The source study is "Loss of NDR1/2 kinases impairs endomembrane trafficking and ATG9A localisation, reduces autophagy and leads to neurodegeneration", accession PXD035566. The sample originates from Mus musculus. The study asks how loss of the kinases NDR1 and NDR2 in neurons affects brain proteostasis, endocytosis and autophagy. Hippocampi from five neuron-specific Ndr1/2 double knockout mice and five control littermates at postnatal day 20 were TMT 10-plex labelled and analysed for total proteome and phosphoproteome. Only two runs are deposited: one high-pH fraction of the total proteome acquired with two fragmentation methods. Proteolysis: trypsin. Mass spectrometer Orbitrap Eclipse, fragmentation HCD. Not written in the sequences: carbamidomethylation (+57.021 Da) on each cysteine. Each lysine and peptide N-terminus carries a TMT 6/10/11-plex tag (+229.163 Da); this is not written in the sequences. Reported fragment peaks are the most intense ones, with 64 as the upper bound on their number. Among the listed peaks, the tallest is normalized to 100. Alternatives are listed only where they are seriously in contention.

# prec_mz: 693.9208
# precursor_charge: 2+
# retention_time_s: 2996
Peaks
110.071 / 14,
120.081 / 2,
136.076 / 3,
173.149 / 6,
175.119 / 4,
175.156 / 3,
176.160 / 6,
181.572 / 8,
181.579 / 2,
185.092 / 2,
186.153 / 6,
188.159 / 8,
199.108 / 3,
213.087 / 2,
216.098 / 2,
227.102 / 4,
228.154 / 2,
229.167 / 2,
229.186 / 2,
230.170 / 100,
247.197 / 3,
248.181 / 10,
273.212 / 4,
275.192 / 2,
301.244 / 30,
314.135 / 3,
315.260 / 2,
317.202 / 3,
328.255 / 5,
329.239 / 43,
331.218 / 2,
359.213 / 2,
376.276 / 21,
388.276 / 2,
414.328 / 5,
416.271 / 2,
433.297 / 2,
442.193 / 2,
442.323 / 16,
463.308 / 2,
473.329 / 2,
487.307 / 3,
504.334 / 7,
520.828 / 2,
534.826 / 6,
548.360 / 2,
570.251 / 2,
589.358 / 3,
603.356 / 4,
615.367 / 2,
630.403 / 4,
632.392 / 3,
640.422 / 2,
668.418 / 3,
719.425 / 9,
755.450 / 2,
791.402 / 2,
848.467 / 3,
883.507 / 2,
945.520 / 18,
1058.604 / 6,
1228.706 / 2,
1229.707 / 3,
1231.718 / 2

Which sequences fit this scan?
VLPESQQK 99%

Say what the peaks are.
intact tag = 230.170; a1 = 301.244; int. PES = 314.135; b1 = 329.239; y1 = 376.276; a2 = 414.328; int. PESQ = 442.193; b2 = 442.323; y2-NH3 = 487.307; y2 = 504.334; int. PESQQ = 570.251; y3-NH3 = 615.367; y3 = 632.392; a4 = 640.422; b4 = 668.418; y4 = 719.425; b5 = 755.450; y5 = 848.467; b6 = 883.507; y6 = 945.520; y7 = 1058.604

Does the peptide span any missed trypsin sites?
None.

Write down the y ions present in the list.
y1, y2, y3, y4, y5, y6 and y7.